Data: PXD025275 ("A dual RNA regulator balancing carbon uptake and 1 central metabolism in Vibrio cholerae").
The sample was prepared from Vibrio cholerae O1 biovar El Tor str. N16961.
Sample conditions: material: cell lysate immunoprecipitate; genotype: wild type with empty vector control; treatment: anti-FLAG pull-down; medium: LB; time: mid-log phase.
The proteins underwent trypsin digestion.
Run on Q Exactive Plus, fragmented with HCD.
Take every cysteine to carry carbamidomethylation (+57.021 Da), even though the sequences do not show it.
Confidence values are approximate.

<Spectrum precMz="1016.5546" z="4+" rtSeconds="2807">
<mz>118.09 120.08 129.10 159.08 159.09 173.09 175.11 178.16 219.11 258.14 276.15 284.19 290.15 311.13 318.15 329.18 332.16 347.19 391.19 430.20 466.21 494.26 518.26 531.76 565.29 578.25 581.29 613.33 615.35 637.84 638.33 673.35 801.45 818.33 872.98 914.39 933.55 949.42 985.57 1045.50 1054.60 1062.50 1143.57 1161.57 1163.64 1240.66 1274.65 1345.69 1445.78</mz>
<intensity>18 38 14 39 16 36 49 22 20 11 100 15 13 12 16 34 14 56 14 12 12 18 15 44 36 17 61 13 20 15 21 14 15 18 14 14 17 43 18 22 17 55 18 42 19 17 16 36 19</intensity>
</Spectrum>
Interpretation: QETM[Oxidation]QTTLIVLAVSIVM[Oxidation]ALALWGIDGIMVRLVAFATGV
Confidence: 75%
Could also be: QETM[Oxidation]QTTLIVLAVSIVMALALWGIDGIM[Oxidation]VRLVAFATGV [15%]
The doubt is over which residue is modified.
From protein: Protein translocase subunit SecE (secE, Q9KV36)
Position in protein: 89-126
Measured neutral mass: 4062.189 Da
Peak identities for the leading candidate:
y1: 118.09
immonium F: 120.08
internal-TG: 159.08
immonium W: 159.09
internal-AT: 173.09
y2: 175.11
internal-AF: 219.11
y3-H2O: 258.14
y3: 276.15
internal-VLA: 284.19
internal-AFA: 290.15
internal-VM[Oxidation]A: 318.15
y4-H2O: 329.18
internal-M[Oxidation]AL: 332.16
y4: 347.19
internal-AFAT: 391.19
y5: 494.26
y6: 565.29
y16-NH3^2: 801.45
b7-H2O: 818.33
y9: 933.55
b8: 949.42
b9-NH3: 1045.50
b9: 1062.50
b10-H2O: 1143.57
b10: 1161.57
y11: 1163.64
b11: 1274.65
b12: 1345.69